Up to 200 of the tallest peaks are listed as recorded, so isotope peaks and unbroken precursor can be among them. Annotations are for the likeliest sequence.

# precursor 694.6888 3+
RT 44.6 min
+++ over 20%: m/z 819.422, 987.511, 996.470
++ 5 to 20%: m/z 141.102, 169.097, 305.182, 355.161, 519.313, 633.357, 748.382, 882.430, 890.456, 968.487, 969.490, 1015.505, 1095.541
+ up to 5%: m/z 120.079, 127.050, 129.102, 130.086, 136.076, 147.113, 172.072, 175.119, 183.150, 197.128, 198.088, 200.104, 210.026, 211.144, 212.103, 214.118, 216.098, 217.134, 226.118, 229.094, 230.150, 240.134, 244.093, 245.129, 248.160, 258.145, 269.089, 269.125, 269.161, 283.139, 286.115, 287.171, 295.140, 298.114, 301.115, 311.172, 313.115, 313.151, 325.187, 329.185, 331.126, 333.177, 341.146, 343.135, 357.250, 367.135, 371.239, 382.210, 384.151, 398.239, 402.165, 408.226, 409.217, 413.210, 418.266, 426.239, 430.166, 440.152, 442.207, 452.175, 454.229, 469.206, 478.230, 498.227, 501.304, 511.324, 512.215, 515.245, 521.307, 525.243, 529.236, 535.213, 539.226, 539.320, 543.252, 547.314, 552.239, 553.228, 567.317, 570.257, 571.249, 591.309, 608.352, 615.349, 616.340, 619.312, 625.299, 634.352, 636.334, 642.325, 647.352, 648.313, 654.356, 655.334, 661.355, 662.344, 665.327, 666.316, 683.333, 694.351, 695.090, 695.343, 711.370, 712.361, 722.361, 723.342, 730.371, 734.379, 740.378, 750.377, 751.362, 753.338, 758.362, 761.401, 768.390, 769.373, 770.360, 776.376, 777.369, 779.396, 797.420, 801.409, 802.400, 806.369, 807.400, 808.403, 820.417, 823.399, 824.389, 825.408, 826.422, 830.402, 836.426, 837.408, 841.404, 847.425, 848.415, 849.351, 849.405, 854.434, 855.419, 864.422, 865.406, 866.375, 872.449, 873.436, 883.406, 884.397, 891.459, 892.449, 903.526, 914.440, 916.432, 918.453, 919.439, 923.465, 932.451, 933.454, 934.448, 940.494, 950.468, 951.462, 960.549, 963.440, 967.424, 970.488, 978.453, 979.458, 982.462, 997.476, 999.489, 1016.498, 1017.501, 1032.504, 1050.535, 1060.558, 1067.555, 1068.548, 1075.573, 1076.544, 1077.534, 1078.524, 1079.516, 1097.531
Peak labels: 147.113: y1; 248.160: y2; 305.182: y3; 418.266: y4; 519.313: y5; 633.357: y6; 748.382: y7; 819.422: y8; 890.456: y9; 987.511: y10; 211.144: b2; 325.187: b3; 426.239: b4; 539.320: b5; 711.370: b7; 768.390: b8; 825.408: b9; 882.430: b10; 996.470: b11; 1095.541: b12; 129.102: y1-H2O; 130.086: y1-NH3; 230.150: y2-H2O; 287.171: y3-H2O; 501.304: y5-H2O; 615.349: y6-H2O; 730.371: y7-H2O; 801.409: y8-H2O; 802.400: y8-NH3; 872.449: y9-H2O; 873.436: y9-NH3; 408.226: b4-H2O; 521.307: b5-H2O; 636.334: b6-H2O; 750.377: b8-H2O; 751.362: b8-NH3; 807.400: b9-H2O; 864.422: b10-H2O; 865.406: b10-NH3; 978.453: b11-H2O; 979.458: b11-NH3; 1078.524: b12-NH3; 183.150: a2; 398.239: a4; 511.324: a5; 797.420: a9; 854.434: a10; 141.102: int. PA-CO; 169.097: int. PA; 172.072: int. GN; 197.128: int. VP; 198.088: int. NT-H2O; 212.103: int. PN; 214.118: int. NV; 216.098: int. NT; 229.094: int. GGN; 240.134: int. PAA; 286.115: int. GGGN; 295.140: int. PNT-H2O; 301.115: int. ADN; 311.172: int. NVP; 313.115: int. DNT-H2O; 313.151: int. PNT; 329.185: int. NTL; 331.126: int. DNT; 355.161: int. PAAD; 382.210: int. NVPA; 402.165: int. ADNT; 469.206: int. PAADN; 808.403: b9-H2O 13C; 891.459: y9 13C; 997.476: b11 13C
Suggested sequence: LPNTLS[Formyl]GGGGNVPAADNTLGTK - 0.90
Chemical formula: C87H144N26O33 | Explained intensity: 64% | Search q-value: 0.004 | From protein: IPTL-CTERM protein sorting domain-containing protein (MELA_00855, A0A564ZIL9) | Residues: 150-171 | Order not shown by the fragments: L1-P2, S6-G7

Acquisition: Sample: Candidatus Methylomirabilis lanthanidiphila. The sample: material: enriched S-layer patches from bioreactor enrichment culture; medium: nitrite mineral medium with methane; extract: S-layer enrichment (SDS boiling, ultracentrifugation). The peptides come from proteins digested with trypsin. Source instrument: Q Exactive.